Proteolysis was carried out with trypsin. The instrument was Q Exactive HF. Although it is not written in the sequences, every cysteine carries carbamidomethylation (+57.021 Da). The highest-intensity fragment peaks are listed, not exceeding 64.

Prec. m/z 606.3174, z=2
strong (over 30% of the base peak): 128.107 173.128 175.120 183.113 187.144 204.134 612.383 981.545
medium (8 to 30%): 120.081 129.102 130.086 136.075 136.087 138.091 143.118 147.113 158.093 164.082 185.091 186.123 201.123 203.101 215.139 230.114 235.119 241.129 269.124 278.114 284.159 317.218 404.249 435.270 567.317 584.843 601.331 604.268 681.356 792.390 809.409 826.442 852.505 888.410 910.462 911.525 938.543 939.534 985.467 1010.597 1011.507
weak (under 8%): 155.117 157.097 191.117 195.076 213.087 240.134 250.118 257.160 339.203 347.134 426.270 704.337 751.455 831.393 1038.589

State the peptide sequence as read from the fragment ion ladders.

The precursor sits at m/z 606.3174 with charge 2+, so the neutral mass is 1210.620 Da.

y-ion series, C-terminus onward, starting at 19.018 (water plus a proton):
y1 147.113: +128.095 = K
y2 204.134: +57.021 = G
y3 317.218: +113.084 = L/I
y4 404.249: +87.031 = S
y5 567.317: +163.068 = Y
y6 681.356: +114.039 = N
y7 809.409: +128.053 = Q
y8 910.462: +101.053 = T
y9 1011.507: +101.045 = T
From the end of the y ladder to the whole peptide (MH+): 200.12 = tentatively L/I + S, or T + V, order unknown

The steps fix [gap 200.12]TTQNYSLGK, where a mass stands for residues that they leave open. I and L are not distinguished.

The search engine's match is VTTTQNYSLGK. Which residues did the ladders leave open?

Gap 200.12 -> VT (200.116)
Its calculated mass is 1210.619 Da, and the precursor gives 1210.620.

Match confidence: very high
Fragment ions: 129.102 [y1-H2O] | 130.086 [y1-NH3] | 136.075 [Imm-Y] | 147.113 [y1] | 173.128 [a2] | 183.113 [b2-H2O] | 186.123 [y2-H2O] | 201.123 [b2] | 204.134 [y2] | 284.159 [y5++] | 317.218 [y3] | 404.249 [y4] | 567.317 [y5] | 681.356 [y6] | 792.390 [y7-NH3] | 809.409 [y7] | 910.462 [y8] | 1011.507 [y9]
Likely interfering peptide: TIETRPGAIVR (2+), giving 175.120 [y1] | 215.139 [b2] | 601.331 [b5] | 612.383 [y6] | 826.442 [b8] | 1038.589 [b10]